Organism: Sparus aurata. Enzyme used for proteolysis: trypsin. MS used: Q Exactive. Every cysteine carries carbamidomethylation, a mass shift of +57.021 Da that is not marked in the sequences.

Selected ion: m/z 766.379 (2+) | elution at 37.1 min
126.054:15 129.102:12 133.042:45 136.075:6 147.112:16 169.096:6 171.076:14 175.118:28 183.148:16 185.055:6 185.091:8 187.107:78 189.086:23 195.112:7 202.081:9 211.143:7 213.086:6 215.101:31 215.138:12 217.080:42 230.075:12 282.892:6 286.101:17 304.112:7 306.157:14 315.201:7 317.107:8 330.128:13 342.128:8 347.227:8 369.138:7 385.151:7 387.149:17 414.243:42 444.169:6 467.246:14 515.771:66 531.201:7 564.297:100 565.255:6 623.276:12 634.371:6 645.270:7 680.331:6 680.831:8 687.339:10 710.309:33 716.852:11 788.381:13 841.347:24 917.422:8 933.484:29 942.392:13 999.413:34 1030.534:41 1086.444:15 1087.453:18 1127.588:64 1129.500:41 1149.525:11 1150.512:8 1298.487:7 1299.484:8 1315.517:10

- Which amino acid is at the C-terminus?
  K, lysine.

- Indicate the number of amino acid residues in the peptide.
  The peptide has 15 residues.

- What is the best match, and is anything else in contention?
  SESTPPPSDSTVSLK
Certainty: firm, 99%

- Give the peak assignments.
  147.112 [y1+], 347.227 [y3+], 634.371 [y6+], 933.484 [y9+], 467.246 [y9++], 1030.534 [y10+], 515.771 [y10++], 1127.588 [y11+], 564.297 [y11++], 217.080 [b2+], 304.112 [b3+], 1086.444 [b11+], 129.102 [y1-H2O+], 286.101 [b3-H2O+], 387.149 [b4-H2O+], 189.086 [a2+], 1087.453 [b11+ isotope]

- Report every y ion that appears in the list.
  y1, y3, y6, y9, y10 and y11.

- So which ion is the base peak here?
  The signal at m/z 564.297 corresponds to y11++, namely the last 11 residues (PPPSDSTVSLK), charge 2+.

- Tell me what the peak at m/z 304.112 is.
  m/z: 304.112 | Ion: b3+ | Description: the first 3 residues (SES), charge 1+